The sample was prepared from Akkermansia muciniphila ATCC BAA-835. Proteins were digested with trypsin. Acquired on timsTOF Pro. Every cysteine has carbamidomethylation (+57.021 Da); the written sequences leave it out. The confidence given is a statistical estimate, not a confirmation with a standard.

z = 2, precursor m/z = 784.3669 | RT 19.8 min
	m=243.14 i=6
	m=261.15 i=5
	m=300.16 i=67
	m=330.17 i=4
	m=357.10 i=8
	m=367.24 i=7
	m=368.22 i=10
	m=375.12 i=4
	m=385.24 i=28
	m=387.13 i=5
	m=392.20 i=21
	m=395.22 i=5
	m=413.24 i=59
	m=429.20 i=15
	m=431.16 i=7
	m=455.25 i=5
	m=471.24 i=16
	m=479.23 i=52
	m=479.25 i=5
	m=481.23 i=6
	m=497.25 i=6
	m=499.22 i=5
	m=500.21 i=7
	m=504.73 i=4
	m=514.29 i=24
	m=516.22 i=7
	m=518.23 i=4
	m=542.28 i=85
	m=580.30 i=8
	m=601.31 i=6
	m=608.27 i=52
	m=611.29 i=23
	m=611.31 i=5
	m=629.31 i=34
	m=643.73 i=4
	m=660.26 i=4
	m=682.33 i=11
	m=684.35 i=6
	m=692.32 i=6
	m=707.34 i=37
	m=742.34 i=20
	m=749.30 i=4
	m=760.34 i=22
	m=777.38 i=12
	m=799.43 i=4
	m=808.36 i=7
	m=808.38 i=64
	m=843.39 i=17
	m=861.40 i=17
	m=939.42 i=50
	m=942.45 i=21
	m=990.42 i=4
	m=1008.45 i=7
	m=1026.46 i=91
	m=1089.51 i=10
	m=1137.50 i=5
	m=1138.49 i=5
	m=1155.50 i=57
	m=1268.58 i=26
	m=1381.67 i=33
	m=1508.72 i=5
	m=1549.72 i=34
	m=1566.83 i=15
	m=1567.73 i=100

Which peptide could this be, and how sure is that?
ADLLESMTVESMNK
Match confidence: very strong

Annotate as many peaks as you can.
261.15: y2 | 392.20: y3 | 479.23: y4 | 608.27: y5 | 707.34: y6 | 808.38: y7 | 939.42: y8 | 1026.46: y9 | 1155.50: y10 | 1268.58: y11 | 1381.67: y12 | 300.16: b3 | 413.24: b4 | 542.28: b5 | 629.31: b6 | 760.34: b7 | 861.40: b8 | 1089.51: b10 | 1008.45: y9-18 | 504.73: y9-18^2+ | 1137.50: y10-18 | 1138.49: y10-17 | 682.33: y12-18^2+ | 395.22: b4-18 | 611.31: b6-18 | 742.34: b7-18 | 843.39: b8-18 | 942.45: b9-18 | 385.24: a4 | 514.29: a5 | 1567.73: parent | 330.17: internal-LES | 471.24: internal-DLLE

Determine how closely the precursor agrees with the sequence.
Theory gives m/z 784.3707; the error is then -4.9 ppm.

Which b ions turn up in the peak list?
b3, b4, b5, b6, b7, b8 and b10.